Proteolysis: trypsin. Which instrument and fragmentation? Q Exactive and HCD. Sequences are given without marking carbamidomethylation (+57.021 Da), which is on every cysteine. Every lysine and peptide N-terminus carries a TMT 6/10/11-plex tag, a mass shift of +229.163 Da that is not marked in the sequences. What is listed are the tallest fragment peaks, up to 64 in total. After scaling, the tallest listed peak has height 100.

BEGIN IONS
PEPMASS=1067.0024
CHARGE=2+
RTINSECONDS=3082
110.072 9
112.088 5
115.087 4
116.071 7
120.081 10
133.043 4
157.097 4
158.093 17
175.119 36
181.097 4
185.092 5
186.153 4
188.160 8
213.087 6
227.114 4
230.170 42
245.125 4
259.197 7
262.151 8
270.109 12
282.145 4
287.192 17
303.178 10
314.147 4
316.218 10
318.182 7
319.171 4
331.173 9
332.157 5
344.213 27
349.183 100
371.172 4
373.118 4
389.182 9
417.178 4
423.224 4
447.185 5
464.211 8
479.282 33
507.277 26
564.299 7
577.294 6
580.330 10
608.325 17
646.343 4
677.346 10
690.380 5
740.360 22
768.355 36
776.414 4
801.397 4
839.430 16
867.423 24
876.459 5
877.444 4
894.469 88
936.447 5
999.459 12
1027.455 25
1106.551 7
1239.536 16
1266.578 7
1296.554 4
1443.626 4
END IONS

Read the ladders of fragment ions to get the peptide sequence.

The precursor, m/z 1067.0024 with charge state 2+, has neutral mass 2131.990 Da.

Start at 19.018 (water plus a proton) and follow the y series from the C-terminus:
y1 175.119: +156.101 = R
y2 262.151: +87.032 = S
y3 349.183: +87.032 = S
y4 464.211: +115.028 = D
y5 577.294: +113.083 = L/I
y6 690.380: +113.086 = L/I
y8 894.469: +204.089 = possibly F + G
y10 1106.551: +212.082 = possibly D + P
y11 1266.578: +160.027 = C(+57.02)
From the final y ion to the whole peptide (MH+): 866.42 = residues left unassigned

With a proton (1.007) as the starting point, the b ladder from the N-terminus reads:
b1 287.192: +286.185 = G with the terminal +229.16
b2 344.213: +57.021 = G
b3 507.277: +163.064 = Y
b4 608.325: +101.048 = T
b5 768.355: +160.030 = C(+57.02)
b6 867.423: +99.068 = V
b7 1027.455: +160.032 = C(+57.02)
b9 1239.536: +212.081 = possibly D + P
b10 1296.554: +57.018 = G
b11 1443.626: +147.072 = F

Sequence with mass gaps: GGYTCVC(212.081 Da)GFLLDSSR. I and L are not distinguished.

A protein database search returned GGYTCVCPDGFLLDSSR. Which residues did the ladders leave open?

The gap of 212.081 is PD, calculated 212.080.
The peptide's calculated mass is 2131.987 Da.

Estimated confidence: high, 99%
What each peak is: 349.183 y3+, 894.469 y8+, 230.170 tag ion, 768.355 b5+, 175.119 y1+, 479.282 a3+, 344.213 b2+, 507.277 b3+, 1027.455 b7+, 867.423 b6+, 740.360 a5+, 287.192 b1+, 608.325 b4+, 158.093 y1-NH3+, 1239.536 b9+, 839.430 a6+, 999.459 a7+, 270.109 int PDG, 120.081 imm F, 316.218 a2+, 580.330 a4+, 331.173 y3-H2O+, 464.211 y4+, 262.151 y2+, 1266.578 y11+, 318.182 int GFL, 1106.551 y10+, 259.197 a1+, 213.087 int PD, 577.294 y5+, 112.088 imm R-NH3, 690.380 y6+, 185.092 int PD-CO, 876.459 y8-H2O+, 447.185 y4-NH3+, 332.157 y3-NH3+, 245.125 y2-NH3+, 417.178 int PDGF, 1296.554 b10+, 133.043 imm C(cam), 1443.626 b11+, 877.444 y8-NH3+, 373.118 int CPD